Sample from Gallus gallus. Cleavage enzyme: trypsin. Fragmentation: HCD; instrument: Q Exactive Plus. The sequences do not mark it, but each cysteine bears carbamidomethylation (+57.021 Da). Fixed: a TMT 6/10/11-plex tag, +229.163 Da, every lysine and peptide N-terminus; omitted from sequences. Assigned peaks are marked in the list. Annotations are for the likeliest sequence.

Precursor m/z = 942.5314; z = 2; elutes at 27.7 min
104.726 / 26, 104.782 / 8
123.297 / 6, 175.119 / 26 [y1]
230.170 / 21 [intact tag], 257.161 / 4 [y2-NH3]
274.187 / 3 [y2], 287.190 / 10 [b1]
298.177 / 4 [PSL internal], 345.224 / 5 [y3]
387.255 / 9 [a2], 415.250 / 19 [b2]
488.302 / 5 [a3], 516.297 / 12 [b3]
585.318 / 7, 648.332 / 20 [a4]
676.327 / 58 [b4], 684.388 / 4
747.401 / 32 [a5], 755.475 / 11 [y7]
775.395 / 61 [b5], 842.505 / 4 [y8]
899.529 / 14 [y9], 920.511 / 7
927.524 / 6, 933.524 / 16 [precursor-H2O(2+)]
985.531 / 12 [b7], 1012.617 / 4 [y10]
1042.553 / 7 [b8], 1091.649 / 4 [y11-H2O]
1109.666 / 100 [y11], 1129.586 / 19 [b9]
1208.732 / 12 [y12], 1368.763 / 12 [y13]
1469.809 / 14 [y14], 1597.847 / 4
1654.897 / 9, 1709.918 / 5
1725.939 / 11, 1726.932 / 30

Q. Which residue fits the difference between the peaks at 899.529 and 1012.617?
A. The peaks are 113.088 apart, matching leucine or isoleucine (L/I) with residue mass 113.084.

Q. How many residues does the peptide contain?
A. The peptide has 16 residues.

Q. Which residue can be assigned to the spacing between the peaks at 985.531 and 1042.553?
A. The match is glycine (G): gap 57.022, residue mass 57.021.

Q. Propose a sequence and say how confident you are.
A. GQTCVPLGSPSLLAVR
Probability: 0.99

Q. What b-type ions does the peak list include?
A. b1, b2, b3, b4, b5, b7, b8 and b9.